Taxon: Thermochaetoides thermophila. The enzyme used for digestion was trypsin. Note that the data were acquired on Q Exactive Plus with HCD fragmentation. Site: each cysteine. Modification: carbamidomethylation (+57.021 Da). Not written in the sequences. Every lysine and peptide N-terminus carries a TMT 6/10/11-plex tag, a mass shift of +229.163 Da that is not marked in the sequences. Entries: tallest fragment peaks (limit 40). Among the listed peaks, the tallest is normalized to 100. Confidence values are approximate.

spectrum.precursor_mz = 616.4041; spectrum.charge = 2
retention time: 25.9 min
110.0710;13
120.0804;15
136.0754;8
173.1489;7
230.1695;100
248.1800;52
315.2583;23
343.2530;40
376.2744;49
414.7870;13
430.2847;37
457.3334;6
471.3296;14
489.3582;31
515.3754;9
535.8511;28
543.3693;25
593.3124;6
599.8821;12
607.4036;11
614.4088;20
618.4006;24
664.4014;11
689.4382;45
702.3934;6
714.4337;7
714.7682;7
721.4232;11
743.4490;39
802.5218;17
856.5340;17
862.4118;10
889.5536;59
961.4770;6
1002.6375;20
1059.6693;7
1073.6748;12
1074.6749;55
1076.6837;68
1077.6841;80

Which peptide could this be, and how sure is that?
LSIAELK
Match probability: 99%

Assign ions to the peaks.
tag ion = 230.1695 | a1 = 315.2583 | b1 = 343.2530 | y1 = 376.2744 | b2 = 430.2847 | y2 = 489.3582 | a3 = 515.3754 | b3 = 543.3693 | precursor-H2O++ = 607.4036 | b4 = 614.4088 | y3 = 618.4006 | y4 = 689.4382 | b5 = 743.4490 | y5 = 802.5218 | b6 = 856.5340 | y6 = 889.5536

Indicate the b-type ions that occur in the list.
b1, b2, b3, b4, b5 and b6.

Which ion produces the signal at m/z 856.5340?
m/z 856.5340: b6, the first 6 residues (LSIAEL), charge 1+.